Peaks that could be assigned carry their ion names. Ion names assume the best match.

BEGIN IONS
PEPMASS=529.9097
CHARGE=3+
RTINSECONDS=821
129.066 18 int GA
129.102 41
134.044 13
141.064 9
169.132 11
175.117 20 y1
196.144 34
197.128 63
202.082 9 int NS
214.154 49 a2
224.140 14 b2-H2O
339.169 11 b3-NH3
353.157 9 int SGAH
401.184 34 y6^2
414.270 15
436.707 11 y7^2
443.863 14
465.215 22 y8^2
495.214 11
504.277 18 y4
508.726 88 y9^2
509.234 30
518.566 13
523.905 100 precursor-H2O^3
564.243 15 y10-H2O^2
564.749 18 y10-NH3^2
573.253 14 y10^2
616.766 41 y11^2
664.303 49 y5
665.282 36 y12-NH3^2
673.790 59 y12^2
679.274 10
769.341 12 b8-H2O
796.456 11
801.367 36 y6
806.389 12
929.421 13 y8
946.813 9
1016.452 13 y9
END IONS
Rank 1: QINSESGAHC(+57.02)ELSR 99%
Mods: carbamidomethylation on C10
Elemental formula: C62H102N22O25S
Mass error: -2.2 ppm
Share of listed intensity explained: 71%
Bonds covered: 10 of 13
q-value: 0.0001
Source protein: K Homology domain-containing protein (fubl-1, Q17936)
Protein positions: 364-377
Protein's organism: Caenorhabditis elegans
Precursor neutral mass: 1586.707 Da
Residues the ladder does not order: Q1-I2, E11-S13

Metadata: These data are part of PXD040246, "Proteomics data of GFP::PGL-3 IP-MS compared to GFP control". Sample source (organism): Caenorhabditis elegans. Experimental condition: material: embryos; treatment: heat stress (26 °C); extract: GFP-Trap immunoprecipitation. For digestion, trypsin was used. Fragment spectra were generated by HCD and measured on Orbitrap Exploris 480.